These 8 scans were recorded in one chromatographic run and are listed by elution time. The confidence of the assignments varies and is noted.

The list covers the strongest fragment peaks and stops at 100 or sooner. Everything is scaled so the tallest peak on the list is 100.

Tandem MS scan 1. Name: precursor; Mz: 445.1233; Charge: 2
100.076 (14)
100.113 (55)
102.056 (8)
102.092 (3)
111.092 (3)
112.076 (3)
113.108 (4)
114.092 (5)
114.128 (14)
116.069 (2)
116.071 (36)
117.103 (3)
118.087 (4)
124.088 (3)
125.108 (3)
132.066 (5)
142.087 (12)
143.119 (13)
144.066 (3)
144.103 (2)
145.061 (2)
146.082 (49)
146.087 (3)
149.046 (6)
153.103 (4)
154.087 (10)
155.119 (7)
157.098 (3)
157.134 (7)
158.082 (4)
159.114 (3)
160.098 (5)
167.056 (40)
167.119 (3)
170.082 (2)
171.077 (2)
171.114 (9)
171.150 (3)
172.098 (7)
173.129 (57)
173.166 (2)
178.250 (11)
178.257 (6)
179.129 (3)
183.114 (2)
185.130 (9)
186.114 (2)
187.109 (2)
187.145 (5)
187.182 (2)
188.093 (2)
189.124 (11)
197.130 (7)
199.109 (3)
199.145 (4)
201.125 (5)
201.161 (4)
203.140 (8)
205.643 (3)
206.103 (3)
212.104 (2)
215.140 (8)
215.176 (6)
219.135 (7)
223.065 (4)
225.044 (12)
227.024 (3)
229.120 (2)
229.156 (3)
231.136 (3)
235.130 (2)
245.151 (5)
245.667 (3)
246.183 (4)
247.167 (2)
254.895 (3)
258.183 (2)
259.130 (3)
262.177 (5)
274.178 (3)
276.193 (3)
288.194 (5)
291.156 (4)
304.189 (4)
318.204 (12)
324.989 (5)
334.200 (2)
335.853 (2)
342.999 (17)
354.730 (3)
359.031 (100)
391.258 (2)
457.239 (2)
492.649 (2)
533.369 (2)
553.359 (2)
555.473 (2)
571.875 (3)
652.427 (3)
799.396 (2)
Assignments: none made
Possible sequences: not identified

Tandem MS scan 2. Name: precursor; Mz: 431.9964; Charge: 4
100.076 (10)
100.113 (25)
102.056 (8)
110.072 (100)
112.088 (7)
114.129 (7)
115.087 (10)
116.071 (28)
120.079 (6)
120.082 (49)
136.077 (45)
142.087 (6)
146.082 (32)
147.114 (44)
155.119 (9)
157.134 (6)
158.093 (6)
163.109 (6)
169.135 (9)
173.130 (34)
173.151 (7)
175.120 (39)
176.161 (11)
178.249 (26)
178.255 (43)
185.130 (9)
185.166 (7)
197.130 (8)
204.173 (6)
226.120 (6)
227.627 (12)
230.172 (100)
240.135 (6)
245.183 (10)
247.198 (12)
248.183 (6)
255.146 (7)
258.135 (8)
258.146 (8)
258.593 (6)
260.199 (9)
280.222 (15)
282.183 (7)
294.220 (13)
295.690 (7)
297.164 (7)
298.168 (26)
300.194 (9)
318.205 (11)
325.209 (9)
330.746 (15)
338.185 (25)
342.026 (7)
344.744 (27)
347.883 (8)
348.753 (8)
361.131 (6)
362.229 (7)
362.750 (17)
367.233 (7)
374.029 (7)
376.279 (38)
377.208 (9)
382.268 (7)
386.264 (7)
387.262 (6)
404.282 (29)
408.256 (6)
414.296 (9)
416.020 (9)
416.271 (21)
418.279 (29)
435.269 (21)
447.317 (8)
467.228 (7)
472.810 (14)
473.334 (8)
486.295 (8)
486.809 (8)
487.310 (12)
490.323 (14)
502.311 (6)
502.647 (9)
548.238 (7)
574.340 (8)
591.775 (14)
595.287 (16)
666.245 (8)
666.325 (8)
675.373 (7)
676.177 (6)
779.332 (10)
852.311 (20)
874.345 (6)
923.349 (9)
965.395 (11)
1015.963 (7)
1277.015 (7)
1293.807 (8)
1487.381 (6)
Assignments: 175.12 is y1 +R, 338.19 is y2 +Y, 467.23 is y3 +E, 595.29 is y4 +Q, 666.33 is y5 +A, 294.22 is b1++ +(+229.16)-K(+229.16), 344.74 is b2++ +T, 418.28 is b3++ +F, 486.81 is b4++ +H, 158.09 is y1-NH3, 102.06 is imm E, 110.07 is imm H, 112.09 is imm R-NH3, 120.08 is imm F, 136.08 is imm Y, 230.17 is intact tag
Possible sequences: {"(+229.16)-K(+229.16)TFHSAQEYR": "confident, 99%"}

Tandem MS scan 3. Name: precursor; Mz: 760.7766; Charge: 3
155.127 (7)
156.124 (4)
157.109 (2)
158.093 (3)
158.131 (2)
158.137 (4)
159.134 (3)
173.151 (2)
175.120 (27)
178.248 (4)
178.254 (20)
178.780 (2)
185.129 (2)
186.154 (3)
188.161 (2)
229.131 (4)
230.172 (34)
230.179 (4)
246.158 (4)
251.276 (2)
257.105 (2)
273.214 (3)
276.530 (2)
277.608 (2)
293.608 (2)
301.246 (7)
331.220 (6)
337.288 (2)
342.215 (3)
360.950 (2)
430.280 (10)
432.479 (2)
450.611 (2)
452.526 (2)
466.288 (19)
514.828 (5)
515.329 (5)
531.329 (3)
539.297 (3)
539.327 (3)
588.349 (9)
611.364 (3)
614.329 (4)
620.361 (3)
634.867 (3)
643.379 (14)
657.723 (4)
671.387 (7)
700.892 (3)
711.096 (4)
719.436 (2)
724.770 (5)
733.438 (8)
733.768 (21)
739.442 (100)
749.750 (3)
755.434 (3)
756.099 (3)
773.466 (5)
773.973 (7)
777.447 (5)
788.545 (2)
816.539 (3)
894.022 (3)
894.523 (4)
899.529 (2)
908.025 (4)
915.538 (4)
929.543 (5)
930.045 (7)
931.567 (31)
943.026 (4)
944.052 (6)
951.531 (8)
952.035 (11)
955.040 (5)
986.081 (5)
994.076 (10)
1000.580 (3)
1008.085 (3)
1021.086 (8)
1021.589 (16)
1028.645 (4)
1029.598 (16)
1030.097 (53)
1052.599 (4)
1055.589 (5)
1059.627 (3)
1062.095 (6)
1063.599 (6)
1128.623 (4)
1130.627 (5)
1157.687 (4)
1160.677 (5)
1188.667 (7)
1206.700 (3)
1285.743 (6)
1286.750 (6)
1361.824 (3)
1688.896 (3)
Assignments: 175.12 is y1 +R, 246.16 is y2 +A, 430.28 is y4 +AL, 531.33 is y5 +T, 588.35 is y6 +G, 331.22 is b1 +(+229.16)-T, 816.54 is b3 +K(+229.16)Q, 931.57 is b4 +D, 466.29 is b4++, 1059.63 is b5 +Q, 1188.67 is b6 +E, 773.47 is b7++ +K(+229.16), 157.11 is y1-H2O, 158.09 is y1-NH3, 229.13 is y2-NH3, 342.22 is y3-NH3, 671.39 is y7-CH4SO, 1028.65 is y8-CH4SO, 1157.69 is y9-CH4SO, 1285.74 is y10-CH4SO, 788.55 is a3, 1160.68 is a6, 739.44 is precursor-CH4SO+++, 230.17 is intact tag, 773.97 is b7++ iso1, 1286.75 is y10-CH4SO iso1
Possible sequences: {"(+229.16)-TK(+229.16)QDQEK(+229.16)M(+15.99)GTALAR": "confident, 99%"}

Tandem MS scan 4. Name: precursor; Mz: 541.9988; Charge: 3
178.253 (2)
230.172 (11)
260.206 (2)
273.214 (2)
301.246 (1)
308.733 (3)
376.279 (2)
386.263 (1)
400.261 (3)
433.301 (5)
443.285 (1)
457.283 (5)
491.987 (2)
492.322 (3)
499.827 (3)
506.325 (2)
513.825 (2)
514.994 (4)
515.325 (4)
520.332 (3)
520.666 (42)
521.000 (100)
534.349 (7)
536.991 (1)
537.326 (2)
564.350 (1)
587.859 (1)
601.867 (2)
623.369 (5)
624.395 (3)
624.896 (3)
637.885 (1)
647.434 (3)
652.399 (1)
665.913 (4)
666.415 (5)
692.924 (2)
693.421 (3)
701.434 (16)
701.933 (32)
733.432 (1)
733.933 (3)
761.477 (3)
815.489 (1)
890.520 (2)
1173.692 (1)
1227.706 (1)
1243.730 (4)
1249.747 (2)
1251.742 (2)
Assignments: 376.28 is y1 +K(+229.16), 433.30 is y2 +G, 534.35 is y3 +T, 647.43 is y4 +L, 761.48 is y5 +N, 890.52 is y6 +E, 624.40 is y7++ +K(+229.16), 520.67 is precursor-CH4SO+++, 230.17 is intact tag, 624.90 is y7++ iso1
Possible sequences: {"(+229.16)-M(+15.99)K(+229.16)ENLTGK(+229.16)": "fairly confident, 90%"}

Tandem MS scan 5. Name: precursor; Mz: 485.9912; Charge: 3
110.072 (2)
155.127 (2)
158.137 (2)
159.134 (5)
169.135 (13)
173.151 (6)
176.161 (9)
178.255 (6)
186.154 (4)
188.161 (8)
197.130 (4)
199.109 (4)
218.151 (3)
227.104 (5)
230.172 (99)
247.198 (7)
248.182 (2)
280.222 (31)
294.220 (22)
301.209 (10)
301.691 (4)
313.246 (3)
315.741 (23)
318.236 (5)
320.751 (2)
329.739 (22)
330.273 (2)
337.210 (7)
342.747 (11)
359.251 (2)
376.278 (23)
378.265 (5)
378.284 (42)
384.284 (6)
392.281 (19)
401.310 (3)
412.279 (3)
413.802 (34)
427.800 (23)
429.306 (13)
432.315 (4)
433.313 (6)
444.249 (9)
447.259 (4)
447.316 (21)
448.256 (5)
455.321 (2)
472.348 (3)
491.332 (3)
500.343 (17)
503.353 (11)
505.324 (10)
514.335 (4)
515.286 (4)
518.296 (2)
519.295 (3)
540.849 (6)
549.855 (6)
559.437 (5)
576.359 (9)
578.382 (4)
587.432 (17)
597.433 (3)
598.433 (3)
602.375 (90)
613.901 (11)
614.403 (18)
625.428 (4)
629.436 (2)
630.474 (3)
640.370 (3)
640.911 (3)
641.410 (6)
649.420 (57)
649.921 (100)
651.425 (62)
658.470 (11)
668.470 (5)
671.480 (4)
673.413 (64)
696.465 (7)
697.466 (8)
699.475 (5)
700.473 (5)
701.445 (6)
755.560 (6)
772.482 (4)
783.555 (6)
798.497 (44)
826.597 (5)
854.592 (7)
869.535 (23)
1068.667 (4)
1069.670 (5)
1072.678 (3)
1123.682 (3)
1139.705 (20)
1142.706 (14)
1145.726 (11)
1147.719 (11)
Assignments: 376.28 is y1 +K(+229.16), 701.45 is y4 +PEV, 772.48 is y5 +A, 869.54 is y6 +P, 587.43 is b1 +(+229.16)-K(+229.16), 294.22 is b1++, 342.75 is b2++ +P, 378.27 is b3++ +A, 540.85 is b6++ +PEV, 359.25 is y1-NH3, 559.44 is a1, 230.17 is intact tag
Possible sequences: {"(+229.16)-K(+229.16)PAPEVK(+229.16)": "doubtful, 35%"}

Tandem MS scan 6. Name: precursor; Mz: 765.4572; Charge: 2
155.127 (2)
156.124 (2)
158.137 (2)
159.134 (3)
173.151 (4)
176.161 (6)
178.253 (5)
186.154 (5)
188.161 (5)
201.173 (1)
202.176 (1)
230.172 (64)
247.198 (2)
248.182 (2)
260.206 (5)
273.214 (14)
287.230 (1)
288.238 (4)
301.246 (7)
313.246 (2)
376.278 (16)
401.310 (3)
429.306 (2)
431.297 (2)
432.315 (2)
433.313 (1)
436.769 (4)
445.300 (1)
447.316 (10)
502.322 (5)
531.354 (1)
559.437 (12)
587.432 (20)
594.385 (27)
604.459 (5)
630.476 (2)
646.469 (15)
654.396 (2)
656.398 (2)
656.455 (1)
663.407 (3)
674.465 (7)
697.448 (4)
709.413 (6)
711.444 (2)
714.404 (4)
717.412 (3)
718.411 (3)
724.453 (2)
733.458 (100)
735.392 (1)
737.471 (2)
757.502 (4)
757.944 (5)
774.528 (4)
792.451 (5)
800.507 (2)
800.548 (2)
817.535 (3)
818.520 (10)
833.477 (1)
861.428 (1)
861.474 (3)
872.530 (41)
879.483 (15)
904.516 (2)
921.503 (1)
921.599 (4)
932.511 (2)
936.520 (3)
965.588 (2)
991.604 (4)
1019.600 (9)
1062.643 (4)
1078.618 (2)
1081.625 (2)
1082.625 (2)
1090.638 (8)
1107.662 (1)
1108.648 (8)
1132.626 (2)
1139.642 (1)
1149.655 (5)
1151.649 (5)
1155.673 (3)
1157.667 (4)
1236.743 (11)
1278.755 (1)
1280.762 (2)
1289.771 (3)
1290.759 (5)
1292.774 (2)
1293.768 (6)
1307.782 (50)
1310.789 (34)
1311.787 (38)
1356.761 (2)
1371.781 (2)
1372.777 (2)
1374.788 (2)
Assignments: 376.28 is y1 +K(+229.16), 447.32 is y2 +A, 594.39 is y3 +F, 709.41 is y4 +D, 587.43 is b1 +(+229.16)-K(+229.16), 674.47 is b2 +S, 936.52 is b4 +M(+15.99)D, 429.31 is y2-H2O, 792.45 is y5-CH4SO, 879.48 is y6-CH4SO, 656.46 is b2-H2O, 757.50 is b3-CH4SO, 872.53 is b4-CH4SO, 1019.60 is b5-CH4SO, 1090.64 is b6-CH4SO, 559.44 is a1, 646.47 is a2, 733.46 is precursor-CH4SO++, 230.17 is intact tag
Possible sequences: {"(+229.16)-K(+229.16)SM(+15.99)DFAK(+229.16)": "fairly confident, 90%"}

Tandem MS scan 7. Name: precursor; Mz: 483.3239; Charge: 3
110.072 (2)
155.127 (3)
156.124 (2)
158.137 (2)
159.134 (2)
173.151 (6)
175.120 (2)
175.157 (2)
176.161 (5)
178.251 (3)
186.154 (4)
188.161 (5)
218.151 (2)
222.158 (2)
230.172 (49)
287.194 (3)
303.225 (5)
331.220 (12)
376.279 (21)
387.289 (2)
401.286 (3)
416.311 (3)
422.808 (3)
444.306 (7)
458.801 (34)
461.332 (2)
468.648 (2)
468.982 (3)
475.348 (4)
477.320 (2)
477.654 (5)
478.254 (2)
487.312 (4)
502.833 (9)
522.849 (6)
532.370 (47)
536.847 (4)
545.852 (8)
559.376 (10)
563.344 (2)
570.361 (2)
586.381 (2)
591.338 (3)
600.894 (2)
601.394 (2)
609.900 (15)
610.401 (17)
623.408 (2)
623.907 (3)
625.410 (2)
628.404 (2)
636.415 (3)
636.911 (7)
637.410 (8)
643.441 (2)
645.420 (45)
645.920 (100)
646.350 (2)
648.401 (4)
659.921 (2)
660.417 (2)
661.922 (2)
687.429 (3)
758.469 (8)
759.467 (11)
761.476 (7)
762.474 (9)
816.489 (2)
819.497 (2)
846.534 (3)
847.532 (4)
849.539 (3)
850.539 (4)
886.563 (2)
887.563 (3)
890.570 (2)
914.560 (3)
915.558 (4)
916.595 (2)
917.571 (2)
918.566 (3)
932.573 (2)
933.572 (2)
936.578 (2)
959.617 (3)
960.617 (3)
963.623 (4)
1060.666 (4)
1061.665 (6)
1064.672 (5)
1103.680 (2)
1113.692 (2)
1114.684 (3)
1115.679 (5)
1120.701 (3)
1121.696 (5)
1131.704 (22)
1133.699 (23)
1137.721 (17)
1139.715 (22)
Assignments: 376.28 is y1 +K(+229.16), 475.35 is y2 +V, 532.37 is y3 +G, 502.83 is y5++ +K(+229.16)D, 559.38 is y6++ +I, 331.22 is b1 +(+229.16)-T, 444.31 is b2 +I, 401.29 is b3++ +K(+229.16), 916.60 is b4 +D, 458.80 is b4++, 487.31 is b5++ +G, 536.85 is b6++ +V, 303.23 is a1, 416.31 is a2, 477.32 is precursor-H2O+++, 586.38 is internal-IK(+229.16)D, 230.17 is intact tag
Possible sequences: {"(+229.16)-TIK(+229.16)DGVK(+229.16)": "fairly confident, 85%"}

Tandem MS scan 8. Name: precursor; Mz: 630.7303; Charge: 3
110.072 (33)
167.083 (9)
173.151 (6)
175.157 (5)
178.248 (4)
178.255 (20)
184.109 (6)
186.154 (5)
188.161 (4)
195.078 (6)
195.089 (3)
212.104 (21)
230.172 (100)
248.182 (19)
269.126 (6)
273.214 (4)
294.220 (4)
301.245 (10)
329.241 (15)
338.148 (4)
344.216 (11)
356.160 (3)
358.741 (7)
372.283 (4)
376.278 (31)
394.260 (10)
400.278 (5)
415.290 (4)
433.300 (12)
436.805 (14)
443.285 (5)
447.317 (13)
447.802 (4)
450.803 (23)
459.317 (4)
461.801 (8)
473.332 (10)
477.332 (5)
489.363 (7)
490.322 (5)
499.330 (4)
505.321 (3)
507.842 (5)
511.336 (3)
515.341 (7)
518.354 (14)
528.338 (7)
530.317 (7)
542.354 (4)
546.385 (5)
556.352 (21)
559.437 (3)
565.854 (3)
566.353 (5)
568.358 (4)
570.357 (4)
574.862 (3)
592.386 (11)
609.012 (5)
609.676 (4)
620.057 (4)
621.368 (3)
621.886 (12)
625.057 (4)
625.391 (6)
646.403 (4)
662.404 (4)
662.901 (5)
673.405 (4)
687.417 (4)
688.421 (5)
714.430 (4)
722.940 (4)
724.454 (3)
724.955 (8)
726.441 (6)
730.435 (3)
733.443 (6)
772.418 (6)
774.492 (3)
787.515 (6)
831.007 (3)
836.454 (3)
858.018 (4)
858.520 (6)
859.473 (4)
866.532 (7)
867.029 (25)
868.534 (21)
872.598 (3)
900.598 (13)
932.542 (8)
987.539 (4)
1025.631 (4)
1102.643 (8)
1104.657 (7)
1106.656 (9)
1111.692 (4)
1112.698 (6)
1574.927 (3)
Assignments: 376.28 is y1 +K(+229.16), 447.32 is y2 +A, 546.39 is y3 +V, 724.45 is y9++, 344.22 is b1 +(+229.16)-N, 443.29 is b2 +V, 530.32 is b3 +S, 730.44 is b5 +VT, 859.47 is b6 +E, 987.54 is b7 +Q, 507.84 is y5-NH3++, 415.29 is a2, 625.06 is precursor-NH3+++, 230.17 is intact tag, 625.39 is precursor-NH3+++ iso1
Possible sequences: {"(+229.16)-NVSVTEQK(+229.16)VAK(+229.16)": "fairly confident, 90%"}

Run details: Taxon: Desulfitobacterium hafniense DCB-2. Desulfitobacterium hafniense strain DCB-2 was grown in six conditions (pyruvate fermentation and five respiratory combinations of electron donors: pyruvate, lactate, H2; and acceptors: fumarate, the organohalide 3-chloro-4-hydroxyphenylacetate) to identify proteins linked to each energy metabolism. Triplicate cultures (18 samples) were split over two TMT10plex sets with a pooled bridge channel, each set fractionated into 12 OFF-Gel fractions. Cell pellets sonicated, SDS-solubilised, FASP digestion with Lys-C/trypsin, TMT10plex labelling, pooled, OFF-Gel fractionation into 12 fractions; nano RP C18 LC on Orbitrap Fusion Lumos, top-speed DDA with HCD. The sample: strain: DCB-2; material: cells; extract: OFF-Gel peptide fraction; fraction: 11. Cleaved with trypsin. Spectra were acquired by HCD fragmentation; the instrument was Orbitrap Fusion Lumos.